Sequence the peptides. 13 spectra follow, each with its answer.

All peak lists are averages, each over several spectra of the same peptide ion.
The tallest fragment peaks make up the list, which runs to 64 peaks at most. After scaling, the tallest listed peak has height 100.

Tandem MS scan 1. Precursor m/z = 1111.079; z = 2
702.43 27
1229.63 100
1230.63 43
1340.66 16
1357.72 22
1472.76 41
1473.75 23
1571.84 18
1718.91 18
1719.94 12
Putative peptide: FQQVFVDQPSVEDTISILR (confidence 90%)
Mods: none | Elemental formula: C100H157N25O32
Identified fragments: y11 1229.63; y11 isotope 1230.63; y13 1472.76; y6 702.43; y13 isotope 1473.75; y12 1357.72; y15 1718.91; y14 1571.84; y12-NH3 1340.66; y15 isotope 1719.94

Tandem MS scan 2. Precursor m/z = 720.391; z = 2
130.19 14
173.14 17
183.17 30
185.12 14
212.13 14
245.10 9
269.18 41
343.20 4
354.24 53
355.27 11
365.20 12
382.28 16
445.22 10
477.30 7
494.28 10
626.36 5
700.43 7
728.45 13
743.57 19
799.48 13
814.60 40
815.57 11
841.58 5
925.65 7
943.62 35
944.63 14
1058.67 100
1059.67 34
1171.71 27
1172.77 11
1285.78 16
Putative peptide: GPNIDEAELVAALK (confidence 90%)
Mods: none | Elemental formula: C63H106N16O22
Identified fragments: y10 1058.67; a4 354.24; b3 269.18; y8 814.60; y9 943.62; y10 isotope 1059.67; y11 1171.71; y7 743.57; b4 382.28; y12 1285.78; y1-NH3 130.19; y9 isotope 944.63; b4-NH3 365.20; y11 isotope 1172.77; y8 isotope 815.57; y9-H2O 925.65; b6 626.36

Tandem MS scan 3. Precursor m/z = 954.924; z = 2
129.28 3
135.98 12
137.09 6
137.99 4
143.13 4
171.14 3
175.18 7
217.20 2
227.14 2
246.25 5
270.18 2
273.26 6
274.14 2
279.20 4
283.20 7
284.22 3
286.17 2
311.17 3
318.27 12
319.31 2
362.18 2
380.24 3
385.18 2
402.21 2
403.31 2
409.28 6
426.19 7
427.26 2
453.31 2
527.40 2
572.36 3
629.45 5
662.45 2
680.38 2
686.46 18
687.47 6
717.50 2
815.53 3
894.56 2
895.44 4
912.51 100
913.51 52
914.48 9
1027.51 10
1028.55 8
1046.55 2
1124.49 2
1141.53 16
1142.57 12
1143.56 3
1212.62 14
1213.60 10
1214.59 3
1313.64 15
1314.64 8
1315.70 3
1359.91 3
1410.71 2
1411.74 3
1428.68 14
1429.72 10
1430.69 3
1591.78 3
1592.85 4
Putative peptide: GLFYDTANDPEGGYYAR (confidence 99%)
Mods: none | Elemental formula: C86H117N21O29
Identified fragments: y8 912.51; y8 isotope 913.51; y6 686.46; y10 1141.53; y12 1313.64; y13 1428.68; y11 1212.62; Imm-Y 135.98; y10 isotope 1142.57; b3 318.27; y9 1027.51; y11 isotope 1213.60; y13 isotope 1429.72; y12 isotope 1314.64; y9 isotope 1028.55; y1 175.18; y3 409.28; y6 isotope 687.47; y5 629.45; y2 246.25; a2 143.13; y8-NH3 895.44; b2 171.14; y14 1591.78; y13-NH3 1411.74; y7 815.53; y4 572.36; y10-NH3 1124.49; y8-H2O 894.56; y13-H2O 1410.71; b6-NH3 680.38; a4 453.31

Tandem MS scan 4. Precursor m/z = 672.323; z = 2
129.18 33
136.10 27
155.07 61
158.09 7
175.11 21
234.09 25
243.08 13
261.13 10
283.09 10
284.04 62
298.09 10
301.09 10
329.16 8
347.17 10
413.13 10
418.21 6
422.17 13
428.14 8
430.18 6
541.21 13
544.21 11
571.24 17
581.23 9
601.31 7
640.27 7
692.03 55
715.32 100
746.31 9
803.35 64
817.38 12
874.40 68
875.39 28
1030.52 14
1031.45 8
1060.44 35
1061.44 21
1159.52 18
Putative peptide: GPEWAGGNWEIK (confidence 90%)
Mods: none | Elemental formula: C62H86N16O18
Identified fragments: y8 874.40; y7 803.35; b3 284.04; b2 155.07; y9 1060.44; y1-H2O 129.18; y8 isotope 875.39; y9 isotope 1061.44; y2-NH3 243.08; b5 541.21; y6 746.31

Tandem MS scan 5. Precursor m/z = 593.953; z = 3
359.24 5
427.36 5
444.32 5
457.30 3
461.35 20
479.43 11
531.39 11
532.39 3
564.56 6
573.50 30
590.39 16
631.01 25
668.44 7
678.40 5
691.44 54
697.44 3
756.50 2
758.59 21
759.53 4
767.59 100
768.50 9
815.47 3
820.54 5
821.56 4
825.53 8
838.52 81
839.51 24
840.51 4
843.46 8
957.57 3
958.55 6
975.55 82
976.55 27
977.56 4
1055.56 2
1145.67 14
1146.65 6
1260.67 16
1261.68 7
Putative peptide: FVSWDGIHFTEATNR (confidence 99%)
Mods: none | Elemental formula: C81H114N22O24
Identified fragments: y13^2+ 767.59; y8 975.55; y7 838.52; y6 691.44; y10^2+ 573.50; y8 isotope 976.55; y11^2+ 631.01; y7 isotope 839.51; y13-H2O^2+ 758.59; y4 461.35; y11 1260.67; y5 590.39; y10 1145.67; y8-H2O^2+ 479.43; y11 isotope 1261.68; y8-NH3 958.55; y10-H2O^2+ 564.56; y10 isotope 1146.65; y4-NH3 444.32; y7-H2O 820.54; y8-H2O 957.57

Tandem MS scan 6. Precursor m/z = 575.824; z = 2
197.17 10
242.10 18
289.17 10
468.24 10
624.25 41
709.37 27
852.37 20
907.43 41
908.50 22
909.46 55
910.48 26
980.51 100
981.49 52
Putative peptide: GIAGGMHIGLPK (confidence 90%)
Mods: none | Elemental formula: C51H87N15O13S
Identified fragments: y10 980.51; y9 909.46; y10 isotope 981.49; b7 624.25; b10 907.43; a8 709.37; y9 isotope 910.48; b10 isotope 908.50; y8 852.37; b3 242.10

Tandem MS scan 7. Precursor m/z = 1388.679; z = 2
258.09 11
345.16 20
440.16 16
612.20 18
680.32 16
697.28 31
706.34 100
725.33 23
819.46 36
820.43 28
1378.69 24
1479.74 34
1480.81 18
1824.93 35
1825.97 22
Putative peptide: FEYDGILNPTFTEGPFELPFSSIR (confidence 90%)
Mods: none | Elemental formula: C131H186N28O39
Identified fragments: y6 706.34; y7 819.46; y16 1824.93; y13 1479.74; a6 697.28; y12 1378.69; b6 725.33; y16 isotope 1825.97; b5 612.20; y13 isotope 1480.81; b3 440.16

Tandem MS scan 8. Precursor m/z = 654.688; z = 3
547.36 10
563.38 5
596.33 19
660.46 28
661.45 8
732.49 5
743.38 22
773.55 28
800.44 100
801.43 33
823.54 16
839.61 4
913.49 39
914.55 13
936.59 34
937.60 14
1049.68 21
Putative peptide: IPHLAQIYLIGFYEER (confidence 90%)
Mods: none | Elemental formula: C94H140N22O24
Identified fragments: y6 800.44; y7 913.49; b8 936.59; y6 isotope 801.43; b7 773.55; b6 660.46; y5 743.38; b9 1049.68; y4 596.33; b8 isotope 937.60; y7 isotope 914.55; b6 isotope 661.45

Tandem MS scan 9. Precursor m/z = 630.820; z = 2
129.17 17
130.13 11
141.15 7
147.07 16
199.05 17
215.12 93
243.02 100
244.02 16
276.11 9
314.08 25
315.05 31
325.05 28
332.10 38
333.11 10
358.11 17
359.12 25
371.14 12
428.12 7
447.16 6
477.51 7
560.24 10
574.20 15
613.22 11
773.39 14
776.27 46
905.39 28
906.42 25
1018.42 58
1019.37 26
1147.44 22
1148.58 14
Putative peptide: IELEDTDIQGK (confidence 99%)
Mods: none | Elemental formula: C53H89N13O22
Identified fragments: b2 243.02; a2 215.12; y9 1018.42; y7 776.27; y3 332.10; y3-NH3 315.05; y8 905.39; y9 isotope 1019.37; y3-H2O 314.08; y10 1147.44; y1 147.07; y10^2+ 574.20; y10 isotope 1148.58; y5 560.24; y4-NH3 428.12

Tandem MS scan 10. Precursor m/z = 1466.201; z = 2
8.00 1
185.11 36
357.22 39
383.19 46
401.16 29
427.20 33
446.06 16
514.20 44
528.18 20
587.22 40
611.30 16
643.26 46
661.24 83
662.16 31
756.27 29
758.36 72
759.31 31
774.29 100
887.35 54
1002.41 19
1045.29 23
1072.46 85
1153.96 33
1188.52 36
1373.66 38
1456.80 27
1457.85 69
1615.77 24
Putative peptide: GHSYSEIINESVIESVDSLNPFMHAR (confidence 90%)
Mods: none | Elemental formula: C127H195N35O43S
Identified fragments: b7 774.29; y9 1072.46; b6 or y5 661.24; y6 758.36; b8 887.35; y3 383.19; b6-H2O or y5-H2O 643.26; y4 514.20; y12 1373.66; b4-H2O 427.20; y6 isotope 759.31; b7-H2O 756.27; p-H2O^2+ 1456.80; y14 1615.77

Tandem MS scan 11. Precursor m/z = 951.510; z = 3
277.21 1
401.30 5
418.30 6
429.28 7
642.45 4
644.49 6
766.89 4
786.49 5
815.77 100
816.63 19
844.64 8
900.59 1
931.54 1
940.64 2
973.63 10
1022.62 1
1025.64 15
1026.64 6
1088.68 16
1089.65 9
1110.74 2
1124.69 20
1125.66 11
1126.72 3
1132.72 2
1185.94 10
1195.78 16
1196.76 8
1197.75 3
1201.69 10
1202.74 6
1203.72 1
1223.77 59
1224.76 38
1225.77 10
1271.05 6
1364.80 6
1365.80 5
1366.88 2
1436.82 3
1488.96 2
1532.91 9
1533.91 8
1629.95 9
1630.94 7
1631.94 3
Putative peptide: IAQAVSSRPDVVPPAYLDELSLLQDR (confidence 99%)
Mods: none | Elemental formula: C126H206N34O41
Identified fragments: y14^2+ 815.77; b12 1223.77; b12 isotope 1224.76; b11 1124.69; a12 1195.78; y9 1088.68; b10 1025.64; b11 isotope 1125.66; y10 1201.69; y8 973.63; y21^2+ 1185.94; y9 isotope 1089.65; y13 1532.91; y14 1629.95; y7 844.64; y13 isotope 1533.91; y14 isotope 1630.94; y11 1364.80; y23^2+ 1271.05; y5 644.49; b10 isotope 1026.64; y10 isotope 1202.74; y3 418.30; y3-NH3 401.30; y11 isotope 1365.80; y13^2+ 766.89; b15 1488.96

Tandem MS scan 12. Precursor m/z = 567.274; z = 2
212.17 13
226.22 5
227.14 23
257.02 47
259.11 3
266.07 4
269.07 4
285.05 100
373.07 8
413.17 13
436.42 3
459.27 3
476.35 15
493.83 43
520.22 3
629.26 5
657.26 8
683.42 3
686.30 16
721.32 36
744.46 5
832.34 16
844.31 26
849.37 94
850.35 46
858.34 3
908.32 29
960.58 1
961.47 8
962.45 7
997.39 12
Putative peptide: HFMQLSNEK (confidence 90%) or HFQMLSNEK (confidence 5%)
Two adjacent residues could be the other way round.
Mods: none | Elemental formula: C49H76N14O15S | From protein: Eukaryotic translation initiation factor 3 subunit A (TIF3A1, Q9XHR2) | Taxon: Zea mays
Identified fragments (best match): b2 285.05; y7 849.37; a2 257.02; y7 isotope 850.35; y7-NH3 832.34; b5 657.26; y3-NH3 or b6^2+ 373.07; b6 744.46; a5 629.26; y4-H2O 459.27; y2-NH3 259.11; b7 858.34

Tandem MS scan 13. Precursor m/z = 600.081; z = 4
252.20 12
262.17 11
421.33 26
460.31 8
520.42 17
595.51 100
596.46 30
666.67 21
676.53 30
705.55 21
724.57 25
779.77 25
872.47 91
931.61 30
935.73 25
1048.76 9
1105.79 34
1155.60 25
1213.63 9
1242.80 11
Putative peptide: HIASFNSDPSVHGILVQLPLPR (confidence 90%)
Mods: none | Elemental formula: C109H173N31O30
Identified fragments: y5 595.51; b8 872.47; y10 1105.79; y5 isotope 596.46; b15-H2O^2+ or b15-NH3^2+ 779.77; b11 1155.60; y8 935.73; y6-H2O 705.55; b13-H2O^2+ 666.67; y11 1242.80; y9 1048.76

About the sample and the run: Derived from Zea mays. The method of fragmentation was HCD. Low-resolution MS/MS; allow 0.5 m/z on fragment masses.